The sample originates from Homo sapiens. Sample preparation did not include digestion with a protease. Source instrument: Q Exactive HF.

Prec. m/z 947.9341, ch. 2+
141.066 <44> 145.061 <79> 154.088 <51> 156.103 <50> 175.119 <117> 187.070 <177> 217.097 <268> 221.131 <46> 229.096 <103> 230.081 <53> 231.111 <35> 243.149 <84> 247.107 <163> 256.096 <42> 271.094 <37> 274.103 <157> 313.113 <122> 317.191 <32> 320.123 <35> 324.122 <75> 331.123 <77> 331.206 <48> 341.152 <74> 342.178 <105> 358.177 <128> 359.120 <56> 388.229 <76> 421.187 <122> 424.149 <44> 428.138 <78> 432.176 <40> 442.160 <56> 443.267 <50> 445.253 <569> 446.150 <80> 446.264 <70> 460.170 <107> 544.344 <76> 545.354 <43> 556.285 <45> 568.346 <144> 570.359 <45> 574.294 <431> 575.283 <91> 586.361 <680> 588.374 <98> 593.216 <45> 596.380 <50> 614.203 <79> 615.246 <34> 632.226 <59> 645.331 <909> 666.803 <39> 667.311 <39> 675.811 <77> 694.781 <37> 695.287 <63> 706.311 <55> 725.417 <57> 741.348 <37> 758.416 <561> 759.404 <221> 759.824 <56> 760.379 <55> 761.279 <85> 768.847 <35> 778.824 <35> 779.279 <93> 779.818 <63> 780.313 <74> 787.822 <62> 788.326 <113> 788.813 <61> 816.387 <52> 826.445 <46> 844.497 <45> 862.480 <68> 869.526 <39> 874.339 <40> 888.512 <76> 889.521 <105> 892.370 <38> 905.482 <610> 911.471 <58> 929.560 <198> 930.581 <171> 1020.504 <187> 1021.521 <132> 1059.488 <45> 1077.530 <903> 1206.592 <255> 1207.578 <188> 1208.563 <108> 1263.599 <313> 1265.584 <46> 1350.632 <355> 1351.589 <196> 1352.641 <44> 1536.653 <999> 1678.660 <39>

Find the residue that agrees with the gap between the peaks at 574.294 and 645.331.
That is a gap of 71.037, so it matches alanine (A) (residue mass 71.037).

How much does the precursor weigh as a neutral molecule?
It is 1893.854 Da, since (m/z − 1.00728) × 2 gives that value.

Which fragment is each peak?
y1: 175.119
y3: 331.206
y4: 388.229
y5: 445.253
y6: 574.294
y7: 645.331
y8: 758.416
y9: 905.482
y10: 1020.504
y11: 1077.530
y12: 1206.592
y13: 1263.599
y14: 1350.632
y14^2: 675.811
y16^2: 768.847
y6-H2O: 556.285
y14-H2O^2: 666.803
y14-NH3^2: 667.311
SG internal: 145.061
AD internal: 187.070
ADS internal: 274.103
GDF internal: 320.123
ADSG internal: 331.123
GEGD internal: 359.120

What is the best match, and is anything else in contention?
1) AWTADSGEGDFLAEGGGVR: 99%